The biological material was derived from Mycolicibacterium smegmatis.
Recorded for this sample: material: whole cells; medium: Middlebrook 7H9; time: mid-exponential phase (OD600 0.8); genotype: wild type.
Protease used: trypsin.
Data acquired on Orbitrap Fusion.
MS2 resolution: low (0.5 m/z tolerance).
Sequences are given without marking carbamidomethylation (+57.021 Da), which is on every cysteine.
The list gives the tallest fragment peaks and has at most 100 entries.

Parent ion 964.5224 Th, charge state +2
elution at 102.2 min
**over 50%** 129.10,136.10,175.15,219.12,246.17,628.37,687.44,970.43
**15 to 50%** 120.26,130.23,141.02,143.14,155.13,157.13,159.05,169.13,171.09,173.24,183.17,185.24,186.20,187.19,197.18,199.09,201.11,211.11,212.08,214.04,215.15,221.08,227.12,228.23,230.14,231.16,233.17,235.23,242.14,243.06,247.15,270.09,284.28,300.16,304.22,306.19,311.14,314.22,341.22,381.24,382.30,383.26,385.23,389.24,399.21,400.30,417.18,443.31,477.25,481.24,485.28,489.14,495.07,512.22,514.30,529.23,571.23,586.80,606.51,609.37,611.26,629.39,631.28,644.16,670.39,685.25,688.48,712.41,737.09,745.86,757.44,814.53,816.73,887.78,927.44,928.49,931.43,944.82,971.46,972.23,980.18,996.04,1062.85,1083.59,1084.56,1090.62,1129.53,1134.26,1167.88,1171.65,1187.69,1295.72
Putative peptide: FVGLIDTVLPGEPIDQSK (90%)
Elemental formula: C88H142N20O28
Theoretical neutral mass: 1927.0302 Da
Mass error: +0.0 ppm
Matched intensity: 19%
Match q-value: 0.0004
Precursor neutral mass: 1927.030 Da
Fragment matches: 129.10: y1-H2O; 219.12: a2; 304.22: b3; 389.24: a4; 399.21: b4-H2O; 417.18: b4; 477.25: y4; 512.22: b5-H2O; 670.39: y6-NH3; 687.44: y6; 688.48: y6 iso1; 970.43: y9; 971.46: y9 iso1; 1083.59: y10; 1084.56: y10 iso1